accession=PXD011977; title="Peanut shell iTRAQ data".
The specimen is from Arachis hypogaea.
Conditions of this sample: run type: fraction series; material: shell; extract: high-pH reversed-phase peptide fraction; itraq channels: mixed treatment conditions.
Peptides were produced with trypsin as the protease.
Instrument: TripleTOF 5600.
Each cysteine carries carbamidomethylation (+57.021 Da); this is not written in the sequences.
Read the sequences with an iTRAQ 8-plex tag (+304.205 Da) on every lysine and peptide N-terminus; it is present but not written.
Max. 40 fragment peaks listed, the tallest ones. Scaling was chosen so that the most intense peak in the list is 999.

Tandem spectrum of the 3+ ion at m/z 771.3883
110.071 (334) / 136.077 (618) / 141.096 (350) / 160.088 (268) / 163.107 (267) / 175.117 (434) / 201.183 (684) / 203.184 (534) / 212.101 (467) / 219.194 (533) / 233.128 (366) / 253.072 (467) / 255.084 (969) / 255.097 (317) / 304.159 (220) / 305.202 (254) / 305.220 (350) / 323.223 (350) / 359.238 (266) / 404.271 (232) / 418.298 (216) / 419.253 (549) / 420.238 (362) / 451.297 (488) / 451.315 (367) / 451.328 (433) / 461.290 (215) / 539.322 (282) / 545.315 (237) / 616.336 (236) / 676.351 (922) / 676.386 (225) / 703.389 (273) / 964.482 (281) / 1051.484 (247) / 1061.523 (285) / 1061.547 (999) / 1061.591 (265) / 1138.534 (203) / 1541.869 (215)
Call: NEQPYDSIPNFSAADALR
Reliability: 99%
Modifications: only the fixed ones; Formula: C94[13C]7H154N27[15N]O34; Backbone bonds with an ion: 9 of 17; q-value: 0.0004; Residues the ladder does not order: E2-Q3, P4-D6, N10-S12, A13-D15, A16-L17
Marked peaks:
175.117 → y1+
359.238 → y3+
616.336 → y6+
964.482 → y9+
1061.547 → y10+
419.253 → b1+
676.351 → b3+
1051.484 → b6+
1138.534 → b7+
136.077 → imm Y